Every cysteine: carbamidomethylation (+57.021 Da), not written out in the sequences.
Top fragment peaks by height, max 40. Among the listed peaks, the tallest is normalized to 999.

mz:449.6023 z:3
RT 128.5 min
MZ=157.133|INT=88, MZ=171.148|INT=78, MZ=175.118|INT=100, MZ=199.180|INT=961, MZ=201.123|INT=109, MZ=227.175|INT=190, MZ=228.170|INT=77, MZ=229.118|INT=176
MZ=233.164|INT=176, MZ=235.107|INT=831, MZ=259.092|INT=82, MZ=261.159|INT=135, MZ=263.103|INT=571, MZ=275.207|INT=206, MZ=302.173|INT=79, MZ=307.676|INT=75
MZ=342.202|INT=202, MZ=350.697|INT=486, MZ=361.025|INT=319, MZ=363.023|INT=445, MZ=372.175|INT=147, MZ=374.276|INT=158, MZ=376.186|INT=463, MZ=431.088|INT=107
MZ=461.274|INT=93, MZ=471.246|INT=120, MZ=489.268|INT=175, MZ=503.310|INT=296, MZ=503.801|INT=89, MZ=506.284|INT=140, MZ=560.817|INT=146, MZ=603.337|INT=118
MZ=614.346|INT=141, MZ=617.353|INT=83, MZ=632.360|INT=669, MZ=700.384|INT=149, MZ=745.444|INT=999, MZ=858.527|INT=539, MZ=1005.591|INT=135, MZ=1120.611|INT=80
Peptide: LLDFLIEEVKK
Match confidence: 99%
Elemental formula: C64H107N13O18 | Theoretical neutral mass: 1345.7857 Da | Intensity explained: 76% | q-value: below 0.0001 | Protein match: Uncharacterized protein aq_1570 (aq_1570, O67514) | Order not shown by the fragments: none
Peak annotations:
MZ=157.133|INT=88 <n/a>, MZ=171.148|INT=78 <n/a>, MZ=175.118|INT=100 <n/a>, MZ=199.180|INT=961 <a2>, MZ=201.123|INT=109 <int. LD-CO>, MZ=227.175|INT=190 <b2>, MZ=228.170|INT=77 <int. VK>, MZ=229.118|INT=176 <int. LD>
MZ=233.164|INT=176 <int. FL-CO>, MZ=235.107|INT=831 <int. DF-CO>, MZ=259.092|INT=82 <int. EE>, MZ=261.159|INT=135 <int. FL>, MZ=263.103|INT=571 <int. DF>, MZ=275.207|INT=206 <y2>, MZ=302.173|INT=79 <n/a>, MZ=307.676|INT=75 <y5-H2O 2+>
MZ=342.202|INT=202 <b3>, MZ=350.697|INT=486 <n/a>, MZ=361.025|INT=319 <n/a>, MZ=363.023|INT=445 <n/a>, MZ=372.175|INT=147 <int. IEE>, MZ=374.276|INT=158 <y3>, MZ=376.186|INT=463 <int. LDF>, MZ=431.088|INT=107 <n/a>
MZ=461.274|INT=93 <a4>, MZ=471.246|INT=120 <int. IEEV>, MZ=489.268|INT=175 <b4>, MZ=503.310|INT=296 <n/a>, MZ=503.801|INT=89 <n/a>, MZ=506.284|INT=140 <n/a>, MZ=560.817|INT=146 <y9 2+>, MZ=603.337|INT=118 <n/a>
MZ=614.346|INT=141 <y5-H2O>, MZ=617.353|INT=83 <y10 2+>, MZ=632.360|INT=669 <y5>, MZ=700.384|INT=149 <n/a>, MZ=745.444|INT=999 <y6>, MZ=858.527|INT=539 <y7>, MZ=1005.591|INT=135 <y8>, MZ=1120.611|INT=80 <y9>

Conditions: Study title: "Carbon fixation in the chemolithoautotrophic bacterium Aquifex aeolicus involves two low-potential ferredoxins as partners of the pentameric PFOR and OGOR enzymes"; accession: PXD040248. The sample analysed here came from Aquifex aeolicus. Experimental condition: strain: VF5; material: cells; medium: SME mineral medium with thiosulfate under H2/CO2; time: late exponential phase; extract: total protein extract (5% SDS), S-Trap digestion. Proteins were subjected to digestion with trypsin. Instrument: Q Exactive (fragmentation by HCD).